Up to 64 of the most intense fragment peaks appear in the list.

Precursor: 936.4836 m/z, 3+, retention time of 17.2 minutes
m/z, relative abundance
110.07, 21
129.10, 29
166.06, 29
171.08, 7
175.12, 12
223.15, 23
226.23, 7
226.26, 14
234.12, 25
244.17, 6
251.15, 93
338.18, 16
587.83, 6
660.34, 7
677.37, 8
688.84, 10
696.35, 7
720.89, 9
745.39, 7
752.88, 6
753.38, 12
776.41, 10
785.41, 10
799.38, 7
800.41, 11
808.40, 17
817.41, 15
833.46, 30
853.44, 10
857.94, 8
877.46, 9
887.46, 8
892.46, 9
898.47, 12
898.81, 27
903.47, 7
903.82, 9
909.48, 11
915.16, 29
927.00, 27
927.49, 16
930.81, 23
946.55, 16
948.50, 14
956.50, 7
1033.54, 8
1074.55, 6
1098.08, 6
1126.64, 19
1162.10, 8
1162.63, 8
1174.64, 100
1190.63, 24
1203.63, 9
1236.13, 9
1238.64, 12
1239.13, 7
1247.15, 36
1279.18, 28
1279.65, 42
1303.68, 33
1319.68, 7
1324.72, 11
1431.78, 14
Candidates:
- LHSM[Oxidation]KEGIHAQQKEPMIGVNQLFR (99%)
Formula: C122H199N37O35S2
Theoretical neutral mass: 2806.4371 Da
Error: -2.9 ppm
Share of listed intensity explained: 45%
Bonds covered: 13 of 23
Neutral mass: 2806.429 Da
What each peak is: 1174.64 is y10, 251.15 is b2, 1303.68 is y11, 833.46 is y7, 930.81 is precursor-NH3³⁺, 223.15 is a2, 110.07 is immonium H, 808.40 is b14-H2O²⁺, 946.55 is y8, 338.18 is b3, 817.41 is b14²⁺, 948.50 is y16²⁺, 1431.78 is y12, 175.12 is y1, 688.84 is b12²⁺, 677.37 is y5, 1033.54 is y18²⁺, 799.38 is b7, 660.34 is y5-NH3, 1098.08 is y19²⁺, 587.83 is y10²⁺, 752.88 is b13²⁺

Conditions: The proteins underwent trypsin digestion. What were the spectra measured on? Orbitrap Exploris 480.